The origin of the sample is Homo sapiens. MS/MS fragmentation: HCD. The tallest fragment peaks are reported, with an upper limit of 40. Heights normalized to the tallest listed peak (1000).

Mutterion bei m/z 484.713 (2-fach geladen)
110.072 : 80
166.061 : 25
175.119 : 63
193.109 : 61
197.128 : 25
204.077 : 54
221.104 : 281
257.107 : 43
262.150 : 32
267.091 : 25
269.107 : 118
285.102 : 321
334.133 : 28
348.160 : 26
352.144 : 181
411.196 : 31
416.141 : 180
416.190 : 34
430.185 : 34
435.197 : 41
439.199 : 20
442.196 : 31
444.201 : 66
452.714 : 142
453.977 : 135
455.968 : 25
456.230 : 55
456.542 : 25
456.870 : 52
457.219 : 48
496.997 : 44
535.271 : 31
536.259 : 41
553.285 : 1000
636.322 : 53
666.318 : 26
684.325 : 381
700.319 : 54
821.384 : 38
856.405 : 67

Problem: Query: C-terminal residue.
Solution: Arginine (R)

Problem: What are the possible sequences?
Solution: M(ox)HMPGHSR - near certain, 99%

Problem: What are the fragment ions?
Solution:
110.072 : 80 immonium H
166.061 : 25 ?
175.119 : 63 y1
193.109 : 61 ?
197.128 : 25 ?
204.077 : 54 ?
221.104 : 281 b2-CH4SO
257.107 : 43 a2
262.150 : 32 y2
267.091 : 25 b2-H2O
269.107 : 118 internal HM
285.102 : 321 b2
334.133 : 28 ?
348.160 : 26 ?
352.144 : 181 b3-CH4SO
411.196 : 31 y7^2+
416.141 : 180 b3
416.190 : 34 ?
430.185 : 34 ?
435.197 : 41 ?
439.199 : 20 ?
442.196 : 31 ?
444.201 : 66 ?
452.714 : 142 parent-CH4SO^2+
453.977 : 135 ?
455.968 : 25 ?
456.230 : 55 y4
456.542 : 25 ?
456.870 : 52 ?
457.219 : 48 ?
496.997 : 44 ?
535.271 : 31 y5-H2O
536.259 : 41 y5-NH3
553.285 : 1000 y5
636.322 : 53 ?
666.318 : 26 y6-H2O
684.325 : 381 y6
700.319 : 54 ?
821.384 : 38 y7
856.405 : 67 ?

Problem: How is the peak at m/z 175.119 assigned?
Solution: m/z 175.119 is y1: the last residue (R), charge 1+.

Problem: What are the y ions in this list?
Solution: y1, y2, y4, y5, y6 and y7.